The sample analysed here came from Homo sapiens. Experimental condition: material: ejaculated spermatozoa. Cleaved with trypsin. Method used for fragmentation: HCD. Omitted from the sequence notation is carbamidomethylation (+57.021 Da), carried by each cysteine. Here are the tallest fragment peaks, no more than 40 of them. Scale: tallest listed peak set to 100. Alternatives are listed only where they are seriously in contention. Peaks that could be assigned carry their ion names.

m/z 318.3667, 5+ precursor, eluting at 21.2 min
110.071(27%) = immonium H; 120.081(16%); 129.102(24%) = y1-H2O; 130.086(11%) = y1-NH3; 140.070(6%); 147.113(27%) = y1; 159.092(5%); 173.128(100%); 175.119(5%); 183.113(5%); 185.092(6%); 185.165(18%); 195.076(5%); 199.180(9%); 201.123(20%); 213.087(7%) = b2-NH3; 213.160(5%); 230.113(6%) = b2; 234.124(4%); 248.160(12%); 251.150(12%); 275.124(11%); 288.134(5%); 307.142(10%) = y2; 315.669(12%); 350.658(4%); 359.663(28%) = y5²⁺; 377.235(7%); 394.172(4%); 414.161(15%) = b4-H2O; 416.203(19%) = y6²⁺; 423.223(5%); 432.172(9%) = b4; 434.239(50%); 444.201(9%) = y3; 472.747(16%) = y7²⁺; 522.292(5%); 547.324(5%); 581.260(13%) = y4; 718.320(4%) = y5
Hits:
- QTSDLVLLHHHCK, secure
Modified residues: only the fixed ones | Chemical formula: C68H110N22O20S | Error: -1.0 ppm | Share of listed intensity explained: 40% | From protein: Polyamine-modulated factor 1-binding protein 1 (PMFBP1, Q8TBY8) | Organism: Homo sapiens | Neutral mass: 1586.797 Da | Residues whose order the peaks leave open: Q1-T2, S3-D4, L5-V6